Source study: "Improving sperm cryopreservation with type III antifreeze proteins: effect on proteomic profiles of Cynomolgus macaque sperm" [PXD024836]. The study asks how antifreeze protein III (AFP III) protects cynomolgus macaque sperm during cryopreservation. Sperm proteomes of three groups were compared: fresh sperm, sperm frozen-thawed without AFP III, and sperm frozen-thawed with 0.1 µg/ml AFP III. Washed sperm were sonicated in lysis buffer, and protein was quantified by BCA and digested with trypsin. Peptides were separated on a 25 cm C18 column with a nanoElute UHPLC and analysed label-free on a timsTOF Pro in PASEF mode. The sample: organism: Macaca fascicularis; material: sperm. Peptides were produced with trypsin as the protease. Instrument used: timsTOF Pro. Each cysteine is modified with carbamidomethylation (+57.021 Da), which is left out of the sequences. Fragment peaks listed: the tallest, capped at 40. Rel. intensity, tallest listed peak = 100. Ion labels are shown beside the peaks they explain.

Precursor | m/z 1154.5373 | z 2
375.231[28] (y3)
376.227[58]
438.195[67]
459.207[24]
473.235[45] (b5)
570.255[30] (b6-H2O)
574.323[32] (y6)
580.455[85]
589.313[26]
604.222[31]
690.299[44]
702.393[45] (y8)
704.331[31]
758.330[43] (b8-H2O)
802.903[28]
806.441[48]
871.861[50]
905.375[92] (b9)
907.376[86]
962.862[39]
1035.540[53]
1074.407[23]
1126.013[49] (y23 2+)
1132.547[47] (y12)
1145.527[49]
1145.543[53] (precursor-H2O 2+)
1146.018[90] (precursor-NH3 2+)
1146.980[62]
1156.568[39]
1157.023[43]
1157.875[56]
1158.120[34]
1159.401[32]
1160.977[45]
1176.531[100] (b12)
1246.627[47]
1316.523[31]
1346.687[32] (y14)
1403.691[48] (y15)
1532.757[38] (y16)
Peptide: GTSNLDTSEGTLDDVTGAGAASLR
Match confidence: 0.90
Formula: C92H154N28O41 | Calculated monoisotopic mass: 2307.0826 Da